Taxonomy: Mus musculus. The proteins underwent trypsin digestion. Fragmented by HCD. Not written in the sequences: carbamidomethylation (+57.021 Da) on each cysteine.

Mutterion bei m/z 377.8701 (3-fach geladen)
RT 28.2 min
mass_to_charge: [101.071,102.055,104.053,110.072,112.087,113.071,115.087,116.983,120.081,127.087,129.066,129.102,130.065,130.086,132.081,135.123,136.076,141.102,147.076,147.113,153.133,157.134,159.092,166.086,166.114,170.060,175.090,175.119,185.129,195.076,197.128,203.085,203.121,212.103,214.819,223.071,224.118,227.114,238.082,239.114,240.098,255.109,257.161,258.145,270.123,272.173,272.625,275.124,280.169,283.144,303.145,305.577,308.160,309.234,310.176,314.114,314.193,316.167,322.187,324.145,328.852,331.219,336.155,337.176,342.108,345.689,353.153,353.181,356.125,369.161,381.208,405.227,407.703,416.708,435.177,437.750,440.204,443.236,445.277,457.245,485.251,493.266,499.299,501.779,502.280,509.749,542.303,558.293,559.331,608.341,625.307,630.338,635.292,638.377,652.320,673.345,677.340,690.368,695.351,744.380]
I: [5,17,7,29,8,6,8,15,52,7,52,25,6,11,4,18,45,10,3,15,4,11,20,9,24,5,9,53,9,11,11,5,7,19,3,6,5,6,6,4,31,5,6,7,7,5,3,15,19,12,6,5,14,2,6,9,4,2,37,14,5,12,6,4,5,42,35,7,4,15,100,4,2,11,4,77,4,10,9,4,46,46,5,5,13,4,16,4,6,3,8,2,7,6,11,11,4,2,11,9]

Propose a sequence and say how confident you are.
EQLAMVERR, 99%

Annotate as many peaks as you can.
381.21 is y6 2+ | 437.75 is y7 2+ | 175.12 is y1 | 493.27 is y8-NH3 2+ | 345.69 is y5 2+ | 240.10 is b2-H2O | 166.11 is y2 2+ | 280.17 is y4 2+ | 102.06 is a1 | 542.30 is y4-NH3 | 331.22 is y2 | 673.35 is y5-NH3 | 443.24 is y3-NH3 | 744.38 is y6-NH3 | 112.09 is imm. R-NH3 | 104.05 is imm. M | 353.18 is b3-H2O | 559.33 is y4 | 101.07 is imm. Q | 501.78 is y8 2+ | 337.18 is y5-NH3 2+ | 314.19 is y2-NH3 | 316.17 is int(LAM) | 690.37 is y5

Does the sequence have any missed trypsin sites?
It contains 1, located after R8.

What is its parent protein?
Myosin-2 (Myh2, G3UW82), residues 1676 to 1684; number of other genes with the same peptide: 2.

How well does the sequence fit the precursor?
The expected m/z is 377.8695, making the error +1.6 ppm.

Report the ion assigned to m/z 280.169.
m/z 280.169 is labelled y4 2+, which refers to the last 4 residues (VERR), charge 2+.